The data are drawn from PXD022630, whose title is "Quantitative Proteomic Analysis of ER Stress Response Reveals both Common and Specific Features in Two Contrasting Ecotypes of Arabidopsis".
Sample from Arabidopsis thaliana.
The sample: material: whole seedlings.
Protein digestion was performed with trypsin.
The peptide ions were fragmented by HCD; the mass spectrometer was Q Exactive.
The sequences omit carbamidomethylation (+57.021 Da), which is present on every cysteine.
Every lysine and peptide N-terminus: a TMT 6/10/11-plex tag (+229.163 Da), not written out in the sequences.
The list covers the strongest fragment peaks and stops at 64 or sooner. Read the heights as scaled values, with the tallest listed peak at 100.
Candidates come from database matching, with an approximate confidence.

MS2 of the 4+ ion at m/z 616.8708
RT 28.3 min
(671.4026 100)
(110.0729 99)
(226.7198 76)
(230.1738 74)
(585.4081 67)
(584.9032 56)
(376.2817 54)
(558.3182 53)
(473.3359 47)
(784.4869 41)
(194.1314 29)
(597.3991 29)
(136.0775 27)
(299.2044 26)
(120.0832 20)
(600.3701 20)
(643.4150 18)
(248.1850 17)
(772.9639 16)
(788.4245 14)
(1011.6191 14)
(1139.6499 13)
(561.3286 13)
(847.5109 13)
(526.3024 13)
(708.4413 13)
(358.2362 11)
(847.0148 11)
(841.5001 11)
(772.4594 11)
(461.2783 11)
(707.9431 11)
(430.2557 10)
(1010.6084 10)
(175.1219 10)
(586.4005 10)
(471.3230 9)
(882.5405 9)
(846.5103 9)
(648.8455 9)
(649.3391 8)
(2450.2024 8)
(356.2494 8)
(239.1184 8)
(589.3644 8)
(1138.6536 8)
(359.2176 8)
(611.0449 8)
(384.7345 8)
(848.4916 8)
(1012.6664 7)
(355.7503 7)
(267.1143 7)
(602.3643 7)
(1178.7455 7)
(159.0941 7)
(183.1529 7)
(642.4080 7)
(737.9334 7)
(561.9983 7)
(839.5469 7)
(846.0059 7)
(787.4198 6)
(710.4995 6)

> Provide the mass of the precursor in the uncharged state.
It is 2463.454 Da, since (m/z − 1.00728) × 4 gives that value.

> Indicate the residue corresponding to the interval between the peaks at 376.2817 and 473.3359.
Between the peaks lies a gap of 97.0542, matching proline (P), for which the residue mass is 97.0528.

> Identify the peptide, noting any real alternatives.
EAQLLHEMDPLQKPK
Confidence in the match: confident
Other possibilities: nothing close

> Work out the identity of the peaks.
- immonium H, 110.0729
- intact tag, 230.1738
- HE-CO internal, 239.1184
- HE internal, 267.1143
- b1, 359.2176
- y1, 376.2817
- b2, 430.2557
- b6^2, 461.2783
- y4-NH3^2, 471.3230
- y2, 473.3359
- b3, 558.3182
- y6^2, 584.9032
- y6^2 M+1, 585.4081
- a4, 643.4150
- b4, 671.4026
- y8^2, 707.9431
- y8^2 M+1, 708.4413
- y9^2, 772.4594
- y9^2 M+1, 772.9639
- b5, 784.4869